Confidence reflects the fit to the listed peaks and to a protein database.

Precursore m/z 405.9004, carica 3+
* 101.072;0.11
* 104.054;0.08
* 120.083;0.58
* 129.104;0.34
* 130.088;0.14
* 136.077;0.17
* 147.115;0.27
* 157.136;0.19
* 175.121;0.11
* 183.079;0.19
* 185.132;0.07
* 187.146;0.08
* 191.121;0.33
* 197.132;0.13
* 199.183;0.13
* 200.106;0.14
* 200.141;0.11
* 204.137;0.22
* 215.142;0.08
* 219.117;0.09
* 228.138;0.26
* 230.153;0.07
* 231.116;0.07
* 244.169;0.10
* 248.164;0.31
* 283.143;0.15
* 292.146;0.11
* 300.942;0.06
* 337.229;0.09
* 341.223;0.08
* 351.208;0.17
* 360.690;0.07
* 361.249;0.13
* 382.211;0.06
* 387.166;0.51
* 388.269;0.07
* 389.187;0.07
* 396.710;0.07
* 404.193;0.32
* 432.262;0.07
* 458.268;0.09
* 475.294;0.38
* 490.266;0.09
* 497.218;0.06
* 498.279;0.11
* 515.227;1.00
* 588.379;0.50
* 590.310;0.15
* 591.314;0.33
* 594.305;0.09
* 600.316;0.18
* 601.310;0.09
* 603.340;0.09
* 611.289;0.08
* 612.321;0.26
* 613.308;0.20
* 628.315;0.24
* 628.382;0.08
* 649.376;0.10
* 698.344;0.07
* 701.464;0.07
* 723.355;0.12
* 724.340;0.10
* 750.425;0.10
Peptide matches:
- RDDQIINLTK (99%)
Mass error: +14.3 ppm; Explained intensity: 42%; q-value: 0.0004
Annotated peaks: y1 (147.115); y2 (248.164); y3 (361.249); y4 (475.294); y5 (588.379); y6 (701.464); b3 (387.166); b4 (515.227); b5 (628.315); y1-18 (129.104); y1-17 (130.088); y2-18 (230.153); y4-17 (458.268); b4-18 (497.218); b5-17 (611.289); a5 (600.316); int IIN (341.223); immonium Q (101.072)

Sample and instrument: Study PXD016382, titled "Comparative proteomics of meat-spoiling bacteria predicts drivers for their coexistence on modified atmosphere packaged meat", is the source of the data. Recorded for this sample: material: bacterial cells; medium: meat simulation medium; time: exponential growth phase. Digestion enzyme: trypsin. Spectra from Q Exactive HF-X, fragmentation method HCD.